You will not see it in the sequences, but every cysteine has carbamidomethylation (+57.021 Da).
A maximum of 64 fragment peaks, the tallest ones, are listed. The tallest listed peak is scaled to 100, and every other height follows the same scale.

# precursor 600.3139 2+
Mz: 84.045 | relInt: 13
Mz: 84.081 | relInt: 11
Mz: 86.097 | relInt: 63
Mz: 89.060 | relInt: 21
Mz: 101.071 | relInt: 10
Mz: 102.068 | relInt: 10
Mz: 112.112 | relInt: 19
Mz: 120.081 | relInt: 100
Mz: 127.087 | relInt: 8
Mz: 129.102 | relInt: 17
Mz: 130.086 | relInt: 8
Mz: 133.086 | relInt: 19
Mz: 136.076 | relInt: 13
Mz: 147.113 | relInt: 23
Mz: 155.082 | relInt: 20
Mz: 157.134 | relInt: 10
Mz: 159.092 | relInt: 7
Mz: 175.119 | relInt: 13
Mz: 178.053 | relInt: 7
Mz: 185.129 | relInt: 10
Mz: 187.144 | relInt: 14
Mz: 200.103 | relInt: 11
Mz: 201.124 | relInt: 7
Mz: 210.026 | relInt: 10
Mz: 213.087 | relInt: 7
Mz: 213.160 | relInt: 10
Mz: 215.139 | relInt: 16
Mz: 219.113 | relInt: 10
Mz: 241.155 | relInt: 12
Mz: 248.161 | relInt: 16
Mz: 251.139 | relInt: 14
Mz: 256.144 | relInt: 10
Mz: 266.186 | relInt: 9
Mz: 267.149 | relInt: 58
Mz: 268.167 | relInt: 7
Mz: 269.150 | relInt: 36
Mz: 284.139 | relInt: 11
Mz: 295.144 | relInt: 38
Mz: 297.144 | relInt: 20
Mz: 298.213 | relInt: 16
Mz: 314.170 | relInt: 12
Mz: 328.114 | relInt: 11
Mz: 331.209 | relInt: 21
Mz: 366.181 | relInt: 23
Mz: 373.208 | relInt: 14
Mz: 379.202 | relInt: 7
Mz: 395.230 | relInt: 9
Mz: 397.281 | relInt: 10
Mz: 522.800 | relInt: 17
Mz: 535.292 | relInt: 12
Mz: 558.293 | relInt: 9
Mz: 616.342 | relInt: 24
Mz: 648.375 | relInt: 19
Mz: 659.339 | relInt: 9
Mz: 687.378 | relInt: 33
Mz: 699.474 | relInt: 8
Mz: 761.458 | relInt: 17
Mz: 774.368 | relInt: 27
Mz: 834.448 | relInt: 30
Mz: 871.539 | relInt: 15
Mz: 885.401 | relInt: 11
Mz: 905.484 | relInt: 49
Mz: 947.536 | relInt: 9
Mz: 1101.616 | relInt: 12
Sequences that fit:
- FFAFAGIDGVR - very high
Formula: C58H82N14O14 | Error: -0.2 ppm | Explained intensity: 40% | Backbone bonds with an ion: 6 of 10 | Observed mass: 1198.613 Da | Order taken from the database: G6-D8, G9-V10
Marked peaks: 120.081: immonium F; 86.097: immonium L/I; 267.149: a2; 905.484: y9; 295.144: b2; 687.378: y7; 834.448: y8; 616.342: y6; 366.181: b3; 331.209: y3; 175.119: y1

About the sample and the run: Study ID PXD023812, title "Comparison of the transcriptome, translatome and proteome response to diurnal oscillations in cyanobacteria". Sample: Synechocystis sp. PCC 6803 substr. GT-I. Sample details: strain: PCC 6803 substrain GT-I; material: cells; medium: BG-11; setting: turbidostat photobioreactor, artificial day-night light regime, 7% CO2. The proteins had been digested by trypsin. The fragmentation method was HCD, and the measurements were made on Q Exactive HF.